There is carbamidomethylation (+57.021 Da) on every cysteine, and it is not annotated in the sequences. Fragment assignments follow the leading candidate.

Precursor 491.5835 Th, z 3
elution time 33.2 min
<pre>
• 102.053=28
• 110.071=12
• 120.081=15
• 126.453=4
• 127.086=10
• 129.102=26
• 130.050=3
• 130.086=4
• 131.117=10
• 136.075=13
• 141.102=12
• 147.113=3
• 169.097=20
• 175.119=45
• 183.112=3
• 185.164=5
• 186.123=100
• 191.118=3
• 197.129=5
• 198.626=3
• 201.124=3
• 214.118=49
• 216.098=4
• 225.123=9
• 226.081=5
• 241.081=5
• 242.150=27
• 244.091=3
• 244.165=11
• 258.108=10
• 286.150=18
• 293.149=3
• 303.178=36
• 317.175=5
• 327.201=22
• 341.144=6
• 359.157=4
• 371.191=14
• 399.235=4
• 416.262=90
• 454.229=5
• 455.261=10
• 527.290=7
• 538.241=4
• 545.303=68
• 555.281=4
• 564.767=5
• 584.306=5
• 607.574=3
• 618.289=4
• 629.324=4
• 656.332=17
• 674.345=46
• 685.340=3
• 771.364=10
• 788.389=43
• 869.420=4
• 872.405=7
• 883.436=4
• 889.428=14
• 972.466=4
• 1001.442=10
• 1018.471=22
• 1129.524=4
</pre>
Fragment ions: 175.119 = y1, 303.178 = y2, 416.262 = y3, 545.303 = y4, 674.345 = y5, 788.389 = y6, 889.428 = y7, 1018.471 = y8, 214.118 = b2, 327.201 = b3, 455.261 = b4, 584.306 = b5, 286.150 = y2-NH3, 399.235 = y3-NH3, 527.290 = y4-H2O, 656.332 = y5-H2O, 771.364 = y6-NH3, 872.405 = y7-NH3, 1001.442 = y8-NH3, 1129.524 = y9-NH3, 564.767 = y9-H2O++, 186.123 = a2, 216.098 = TN internal, 226.081 = NE-H2O internal, 242.150 = LQ internal, 244.091 = NE internal, 258.108 = QE internal, 341.144 = QET-H2O internal, 359.157 = QET internal, 371.191 = LQE internal
Proposed peptide: NVLQETNEELQR
Confidence: secure, 99%
Modifications: none
Precursor error: +1.3 ppm
Share of listed intensity explained: 73%
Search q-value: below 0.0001
Organism: Sordaria macrospora

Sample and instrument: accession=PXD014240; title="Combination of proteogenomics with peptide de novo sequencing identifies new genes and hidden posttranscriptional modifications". Source organism: Sordaria macrospora. The sample: strain: R19027 (wild type); genotype: wild type; genome: PRJNA391581; material: mycelium; time: 7 days; medium: BMM liquid medium; method: trypsin digestion, pH 8. Enzymatic digestion was performed using trypsin.